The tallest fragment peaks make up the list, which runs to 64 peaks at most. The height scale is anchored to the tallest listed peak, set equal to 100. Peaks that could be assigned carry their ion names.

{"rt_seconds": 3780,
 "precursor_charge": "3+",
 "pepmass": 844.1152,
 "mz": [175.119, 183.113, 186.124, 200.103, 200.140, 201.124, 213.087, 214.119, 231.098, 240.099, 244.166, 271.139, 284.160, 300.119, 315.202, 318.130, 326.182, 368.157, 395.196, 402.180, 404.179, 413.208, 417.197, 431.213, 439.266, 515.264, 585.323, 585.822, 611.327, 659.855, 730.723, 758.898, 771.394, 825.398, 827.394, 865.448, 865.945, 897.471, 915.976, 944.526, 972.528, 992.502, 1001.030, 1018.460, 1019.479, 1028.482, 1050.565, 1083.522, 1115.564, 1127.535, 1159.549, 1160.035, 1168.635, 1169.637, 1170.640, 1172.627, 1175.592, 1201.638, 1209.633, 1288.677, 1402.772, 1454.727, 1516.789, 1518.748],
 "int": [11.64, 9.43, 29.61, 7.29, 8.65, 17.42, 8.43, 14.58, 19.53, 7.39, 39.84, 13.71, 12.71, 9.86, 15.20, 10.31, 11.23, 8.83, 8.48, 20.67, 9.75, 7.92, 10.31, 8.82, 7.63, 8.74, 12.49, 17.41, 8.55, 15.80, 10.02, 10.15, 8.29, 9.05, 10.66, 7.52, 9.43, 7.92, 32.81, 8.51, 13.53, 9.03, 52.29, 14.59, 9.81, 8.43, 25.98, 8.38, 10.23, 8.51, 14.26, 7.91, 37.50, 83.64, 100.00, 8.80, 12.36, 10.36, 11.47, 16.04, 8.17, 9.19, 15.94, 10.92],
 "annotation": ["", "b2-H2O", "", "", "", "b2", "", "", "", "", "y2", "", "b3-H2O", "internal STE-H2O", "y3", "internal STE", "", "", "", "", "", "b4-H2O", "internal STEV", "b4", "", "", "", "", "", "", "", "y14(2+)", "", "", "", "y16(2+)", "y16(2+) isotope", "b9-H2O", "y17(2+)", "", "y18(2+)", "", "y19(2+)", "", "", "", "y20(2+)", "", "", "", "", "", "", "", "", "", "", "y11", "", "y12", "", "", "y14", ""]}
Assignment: ISTEVGITNVDLSTVDKDQSIAPK [90%]
Bond coverage: 11 of 23
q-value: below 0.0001
Measured neutral mass: 2529.324 Da

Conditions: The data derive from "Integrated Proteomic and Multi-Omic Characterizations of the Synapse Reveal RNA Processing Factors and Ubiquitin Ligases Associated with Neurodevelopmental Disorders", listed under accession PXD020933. The study covers Homo sapiens and Mus musculus. The sample: strain: hiPSC-derived induced neurons; material: induced neurons; time: 3 weeks; extract: postsynaptic density fraction. Enzyme: trypsin. Setup: Q Exactive, HCD.